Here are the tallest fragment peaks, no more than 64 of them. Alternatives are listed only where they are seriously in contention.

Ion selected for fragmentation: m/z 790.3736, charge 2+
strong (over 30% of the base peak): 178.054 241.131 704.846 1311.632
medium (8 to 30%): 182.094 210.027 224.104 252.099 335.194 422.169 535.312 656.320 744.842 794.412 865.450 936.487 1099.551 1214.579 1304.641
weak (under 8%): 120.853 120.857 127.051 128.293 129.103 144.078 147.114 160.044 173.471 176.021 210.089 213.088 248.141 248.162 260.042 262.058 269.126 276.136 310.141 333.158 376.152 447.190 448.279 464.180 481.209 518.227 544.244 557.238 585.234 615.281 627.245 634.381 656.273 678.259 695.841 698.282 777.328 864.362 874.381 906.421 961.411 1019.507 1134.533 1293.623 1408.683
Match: (cam)-NPPDYAAC(cam)VSISTK
Posterior probability: 30%
Measured neutral mass: 1578.733 Da
Fragment annotation: 129.103 y1-H2O, 144.078 a1, 147.114 y1, 213.088 internal PD, 241.131 a2, 248.162 y2, 252.099 b2-NH3, 269.126 b2, 310.141 internal PPD, 335.194 y3, 376.152 internal PDY, 447.190 internal PDYA, 448.279 y4, 464.180 b4-NH3, 481.209 b4, 518.227 internal PDYAA, 535.312 y5, 544.244 internal PPDYA, 615.281 internal PPDYAA, 627.245 b5-NH3, 634.381 y6, 656.320 y12^2+, 678.259 internal PDYAAC(cam), 695.841 y13-H2O^2+, 698.282 b6-NH3, 704.846 y13^2+, 794.412 y7, 865.450 y8, 936.487 y9, 1099.551 y10, 1214.579 y11, 1293.623 y12-H2O, 1311.632 y12, 1408.683 y13

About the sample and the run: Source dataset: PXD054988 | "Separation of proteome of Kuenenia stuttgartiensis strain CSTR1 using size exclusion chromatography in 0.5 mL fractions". This one is from Candidatus Kuenenia stuttgartensis. The digesting enzyme was trypsin. Tandem mass spectra were obtained on Orbitrap Fusion by means of HCD fragmentation.